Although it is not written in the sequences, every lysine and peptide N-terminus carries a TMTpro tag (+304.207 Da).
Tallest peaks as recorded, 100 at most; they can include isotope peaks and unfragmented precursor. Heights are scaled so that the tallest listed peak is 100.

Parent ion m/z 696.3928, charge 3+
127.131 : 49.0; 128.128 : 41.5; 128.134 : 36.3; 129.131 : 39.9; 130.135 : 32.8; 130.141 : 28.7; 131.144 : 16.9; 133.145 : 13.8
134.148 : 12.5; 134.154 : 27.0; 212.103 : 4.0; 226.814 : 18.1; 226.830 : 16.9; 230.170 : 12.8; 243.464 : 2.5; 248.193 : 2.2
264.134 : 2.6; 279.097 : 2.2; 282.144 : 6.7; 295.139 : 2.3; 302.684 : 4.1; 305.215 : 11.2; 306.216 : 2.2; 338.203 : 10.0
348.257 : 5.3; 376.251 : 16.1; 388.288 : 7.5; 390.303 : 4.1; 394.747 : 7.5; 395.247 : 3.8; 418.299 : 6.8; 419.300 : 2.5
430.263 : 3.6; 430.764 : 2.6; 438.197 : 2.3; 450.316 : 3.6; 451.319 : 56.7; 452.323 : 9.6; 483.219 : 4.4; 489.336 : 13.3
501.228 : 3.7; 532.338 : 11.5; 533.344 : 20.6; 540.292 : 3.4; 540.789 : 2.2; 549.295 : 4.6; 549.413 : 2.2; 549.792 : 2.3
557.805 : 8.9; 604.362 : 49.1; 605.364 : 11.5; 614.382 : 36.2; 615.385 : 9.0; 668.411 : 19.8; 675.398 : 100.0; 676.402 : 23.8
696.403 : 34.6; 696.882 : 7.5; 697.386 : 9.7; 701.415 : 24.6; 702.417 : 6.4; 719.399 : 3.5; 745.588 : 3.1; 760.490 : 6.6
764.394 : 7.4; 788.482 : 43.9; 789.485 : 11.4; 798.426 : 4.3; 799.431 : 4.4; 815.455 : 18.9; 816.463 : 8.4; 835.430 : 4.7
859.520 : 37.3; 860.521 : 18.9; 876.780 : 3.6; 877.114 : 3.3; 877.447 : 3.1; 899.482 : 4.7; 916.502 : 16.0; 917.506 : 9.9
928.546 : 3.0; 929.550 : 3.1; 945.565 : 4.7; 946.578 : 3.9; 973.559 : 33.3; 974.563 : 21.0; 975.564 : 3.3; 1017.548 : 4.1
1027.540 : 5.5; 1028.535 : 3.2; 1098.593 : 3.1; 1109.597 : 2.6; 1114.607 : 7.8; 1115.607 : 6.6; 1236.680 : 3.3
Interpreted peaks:
mz,ion
451.319,y1 +K
614.382,y2 +Y
701.415,y3 +S
815.455,y4 +N
916.502,y5 +T
1017.548,y6 +T
1114.607,y7 +P
557.805,y7++
376.251,b1 +A
489.336,b2 +I
604.362,b3 +N[Deamidated]
675.398,b4 +A
788.482,b5 +L
859.520,b6 +A
973.559,b7 +N
798.426,y4-NH3
899.482,y5-NH3
549.295,y7-NH3++
348.257,a1
760.490,a5
945.565,a7
212.103,internal NP
501.228,internal PTTNS
305.215,cleaved tag
127.131,tag reporter
128.128,tag reporter
128.134,tag reporter
129.131,tag reporter
130.135,tag reporter
130.141,tag reporter
131.144,tag reporter
133.145,tag reporter
134.148,tag reporter
134.154,tag reporter
306.216,cleaved tag isotope
452.323,y1 isotope
549.792,y7-NH3++ isotope
605.364,b3 isotope
615.385,y2 isotope
676.402,b4 isotope
702.417,y3 isotope
789.485,b5 isotope
799.431,y4-NH3 isotope
816.463,y4 isotope
860.521,b6 isotope
917.506,y5 isotope
974.563,b7 isotope
975.564,b7 2nd isotope
1115.607,y7 isotope
Sequence: AIN[Deamidated]ALANPTTNSYK [firm, 99%]
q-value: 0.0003

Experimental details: The digestion used trypsin. The experiment used Orbitrap Fusion Lumos as its mass spectrometer.